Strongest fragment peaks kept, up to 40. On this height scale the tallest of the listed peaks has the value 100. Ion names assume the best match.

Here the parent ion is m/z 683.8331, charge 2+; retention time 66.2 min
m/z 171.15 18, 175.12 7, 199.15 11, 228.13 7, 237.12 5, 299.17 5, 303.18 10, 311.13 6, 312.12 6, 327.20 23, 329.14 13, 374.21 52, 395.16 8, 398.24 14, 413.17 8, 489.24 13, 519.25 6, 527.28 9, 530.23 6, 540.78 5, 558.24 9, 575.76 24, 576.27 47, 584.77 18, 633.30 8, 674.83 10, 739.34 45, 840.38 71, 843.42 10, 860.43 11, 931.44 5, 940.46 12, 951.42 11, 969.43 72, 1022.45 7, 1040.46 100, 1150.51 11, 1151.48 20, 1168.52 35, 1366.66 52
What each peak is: a2 171.15 | y1 175.12 | b2 199.15 | int(VQ) 228.13 | int(VQA) 299.17 | y3 303.18 | int(QAE-H2O) 311.13 | b3 327.20 | int(QAE) 329.14 | y4 374.21 | b4 398.24 | y5 489.24 | b5 527.28 | y11-H2O(2+) 575.76 | y6 576.27 | y11(2+) 584.77 | precursor-H2O(2+) 674.83 | y7 739.34 | y8 840.38 | b8-H2O 860.43 | y9-H2O 951.42 | y9 969.43 | y10-H2O 1022.45 | y10 1040.46 | y11-H2O 1150.51 | y11-NH3 1151.48 | y11 1168.52 | precursor 1366.66
Sequence: VVQAETYSDAGAR, very strong, 99%
Chemical formula: C57H91N17O22; Calculated mass: 1365.6525 Da; Error: -0.6 ppm; Cleavages seen: 10 of 12; Precursor neutral mass: 1365.652 Da

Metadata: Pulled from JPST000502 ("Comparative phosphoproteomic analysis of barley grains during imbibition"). Sample conditions: organism: Hordeum vulgare; strain: Golden Promise; material: embryo; extract: phosphopeptide enrichment (HAMMOC, titania). Protease for the digest: trypsin. Data acquired on TripleTOF 5600.